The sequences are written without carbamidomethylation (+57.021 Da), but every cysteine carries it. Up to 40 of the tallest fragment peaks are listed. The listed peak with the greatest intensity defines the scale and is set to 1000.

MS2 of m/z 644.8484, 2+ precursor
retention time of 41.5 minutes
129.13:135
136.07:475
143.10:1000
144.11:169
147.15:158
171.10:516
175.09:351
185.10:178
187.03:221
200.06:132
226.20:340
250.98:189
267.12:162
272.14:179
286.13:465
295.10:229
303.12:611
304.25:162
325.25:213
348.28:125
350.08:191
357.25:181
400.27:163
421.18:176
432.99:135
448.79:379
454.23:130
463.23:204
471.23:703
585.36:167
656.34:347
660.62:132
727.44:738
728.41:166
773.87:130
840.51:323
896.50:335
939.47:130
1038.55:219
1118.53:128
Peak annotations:
y1 +K 147.15
y4 +PQV 471.23
y5 +N 585.36
y6 +A 656.34
y7 +A 727.44
y8 +L 840.51
y10 +DY 1118.53
b2 +VA 171.10
b3 +D 286.13
y1-H2O 129.13
y3-NH3 357.25
y4-NH3 454.23
a2 143.10
a4 421.18
immonium Y 136.07
y7 iso1 728.41
Potential peptides:
1) VADYLAANPQVK (prob. 99%)
PTMs: none
Formula: C58H93N15O18
Error: -0.0 ppm
Matched intensity: 52%
Bonds covered: 8 of 11
Neutral mass: 1287.682 Da

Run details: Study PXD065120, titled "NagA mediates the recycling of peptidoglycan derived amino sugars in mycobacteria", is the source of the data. The sample was obtained from Mycolicibacterium smegmatis. Recorded for this sample: material: whole cells; medium: Middlebrook 7H9; time: mid-exponential phase (OD600 0.8); genotype: nagA deletion mutant. Peptides were generated by digestion with trypsin. Note that the instrument was Orbitrap Fusion. Fragment m/z values are accurate only to about 0.5.